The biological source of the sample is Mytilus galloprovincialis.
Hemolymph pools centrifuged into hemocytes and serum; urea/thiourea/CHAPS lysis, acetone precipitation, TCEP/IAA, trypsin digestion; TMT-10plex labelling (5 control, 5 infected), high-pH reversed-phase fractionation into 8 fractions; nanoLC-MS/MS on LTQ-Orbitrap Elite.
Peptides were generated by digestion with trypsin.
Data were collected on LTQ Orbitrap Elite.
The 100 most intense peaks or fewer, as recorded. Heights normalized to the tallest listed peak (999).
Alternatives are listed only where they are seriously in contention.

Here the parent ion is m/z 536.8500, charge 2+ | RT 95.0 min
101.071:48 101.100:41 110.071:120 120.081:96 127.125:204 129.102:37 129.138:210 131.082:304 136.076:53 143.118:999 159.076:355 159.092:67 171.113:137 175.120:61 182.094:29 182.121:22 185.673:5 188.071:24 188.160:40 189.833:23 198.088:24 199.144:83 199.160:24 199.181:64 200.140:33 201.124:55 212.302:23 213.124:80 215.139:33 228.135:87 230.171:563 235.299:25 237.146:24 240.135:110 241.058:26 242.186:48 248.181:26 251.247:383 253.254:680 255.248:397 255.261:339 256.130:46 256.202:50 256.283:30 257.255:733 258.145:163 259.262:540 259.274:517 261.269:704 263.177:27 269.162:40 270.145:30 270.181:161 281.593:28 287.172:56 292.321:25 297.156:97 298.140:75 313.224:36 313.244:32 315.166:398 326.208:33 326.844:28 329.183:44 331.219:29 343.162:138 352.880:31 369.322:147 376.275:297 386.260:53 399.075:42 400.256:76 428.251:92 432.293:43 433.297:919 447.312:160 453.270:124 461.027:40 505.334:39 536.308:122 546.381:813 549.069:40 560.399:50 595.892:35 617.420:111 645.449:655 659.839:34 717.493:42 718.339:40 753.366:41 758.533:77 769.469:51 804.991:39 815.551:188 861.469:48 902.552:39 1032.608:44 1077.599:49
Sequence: SAVGIVIGK[TMT6plex] - 99%
Monoisotopic mass: 1071.6855 Da; Intensity explained: 38%; Cleavages seen: 7 of 8; Protein match: Far upstream element-binding protein (MGAL_10B027877, A0A8B6FWW3); Organism: Mytilus galloprovincialis; Observed mass: 1071.685 Da; Order taken from the database: S1-A2
What each peak is: 127.125: reporter | 129.138: reporter | 159.076: b2 | 228.135: internal AVG | 230.171: intact tag | 240.135: b3-H2O | 258.145: b3 | 270.181: internal VGI | 287.172: a4 | 297.156: b4-H2O | 315.166: b4 | 376.275: y1 | 400.256: a5 | 428.251: b5 | 433.297: y2 | 546.381: y3 | 645.449: y4 | 758.533: y5 | 815.551: y6